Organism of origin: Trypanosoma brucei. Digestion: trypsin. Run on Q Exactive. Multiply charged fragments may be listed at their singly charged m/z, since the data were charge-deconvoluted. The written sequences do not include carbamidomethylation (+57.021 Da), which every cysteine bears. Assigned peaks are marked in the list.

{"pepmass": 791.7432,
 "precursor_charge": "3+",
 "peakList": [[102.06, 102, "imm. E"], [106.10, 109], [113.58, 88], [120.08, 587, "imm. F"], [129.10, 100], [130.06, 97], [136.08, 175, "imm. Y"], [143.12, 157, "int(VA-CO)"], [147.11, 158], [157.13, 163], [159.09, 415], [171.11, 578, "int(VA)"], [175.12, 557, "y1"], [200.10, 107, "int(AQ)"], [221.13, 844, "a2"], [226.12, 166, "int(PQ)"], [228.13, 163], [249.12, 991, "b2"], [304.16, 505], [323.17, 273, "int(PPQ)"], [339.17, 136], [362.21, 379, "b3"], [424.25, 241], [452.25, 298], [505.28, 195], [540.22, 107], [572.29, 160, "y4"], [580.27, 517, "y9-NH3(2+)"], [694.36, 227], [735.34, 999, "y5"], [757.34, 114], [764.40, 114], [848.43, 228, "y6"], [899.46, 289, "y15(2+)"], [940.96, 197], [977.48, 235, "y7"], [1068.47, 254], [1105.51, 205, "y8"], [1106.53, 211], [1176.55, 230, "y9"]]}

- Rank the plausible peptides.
  TFLVDPPQLSVAQEIYSYFR
Chance of being right: 99%
Runners-up: none